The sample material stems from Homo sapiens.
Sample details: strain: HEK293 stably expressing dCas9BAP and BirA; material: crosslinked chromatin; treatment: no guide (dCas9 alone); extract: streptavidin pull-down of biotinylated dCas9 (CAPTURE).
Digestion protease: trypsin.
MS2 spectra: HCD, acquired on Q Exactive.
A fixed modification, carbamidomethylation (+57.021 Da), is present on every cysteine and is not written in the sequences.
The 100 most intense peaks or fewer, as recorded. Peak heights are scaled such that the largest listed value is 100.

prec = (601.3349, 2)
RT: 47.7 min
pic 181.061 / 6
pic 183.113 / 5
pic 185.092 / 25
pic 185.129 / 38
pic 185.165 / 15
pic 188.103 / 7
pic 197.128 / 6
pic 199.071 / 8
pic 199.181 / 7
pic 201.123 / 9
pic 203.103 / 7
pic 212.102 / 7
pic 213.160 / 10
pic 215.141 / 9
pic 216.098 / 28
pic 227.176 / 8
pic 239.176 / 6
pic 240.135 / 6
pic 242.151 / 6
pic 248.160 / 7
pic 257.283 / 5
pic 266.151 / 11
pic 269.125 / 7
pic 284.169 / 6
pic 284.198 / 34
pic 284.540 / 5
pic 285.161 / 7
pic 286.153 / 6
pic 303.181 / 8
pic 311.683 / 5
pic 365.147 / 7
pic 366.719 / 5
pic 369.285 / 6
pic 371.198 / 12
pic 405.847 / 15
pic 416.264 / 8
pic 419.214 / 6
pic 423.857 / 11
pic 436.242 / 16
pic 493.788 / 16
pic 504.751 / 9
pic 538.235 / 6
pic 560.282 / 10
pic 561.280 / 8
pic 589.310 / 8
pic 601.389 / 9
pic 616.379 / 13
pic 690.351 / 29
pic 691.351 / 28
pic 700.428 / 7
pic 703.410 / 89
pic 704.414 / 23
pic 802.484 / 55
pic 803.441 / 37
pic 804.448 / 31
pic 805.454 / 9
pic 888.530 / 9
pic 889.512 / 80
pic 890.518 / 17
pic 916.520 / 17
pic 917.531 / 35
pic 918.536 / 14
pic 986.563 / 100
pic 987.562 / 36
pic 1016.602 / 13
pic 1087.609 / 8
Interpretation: TNPSVSSLLQR, probability 0.99
Molecular formula: C50H88N16O18; Theoretical neutral mass: 1200.6463 Da; Mass error: +7.5 ppm; Bonds covered: 7 of 10
Ions assigned:
303.18 y2
416.26 y3
616.38 y5
703.41 y6
802.48 y7
889.51 y8
986.56 y9
493.79 y9 2+
216.10 b2
286.15 y2-NH3
199.07 b2-NH3
188.10 a2
285.16 a3
183.11 int. SL-H2O
185.09 int. PS
199.18 int. LL-CO
201.12 int. SL
212.10 int. NP
227.18 int. LL
242.15 int. LQ
704.41 y6 isotope
890.52 y8 isotope
987.56 y9 isotope
Probable second peptide in the scan: LAVLITNSNVR/2 at m/z 600.36, with b2 185.13, b3 284.20, y5 589.31, y6 690.35, y7 803.44, y8 916.52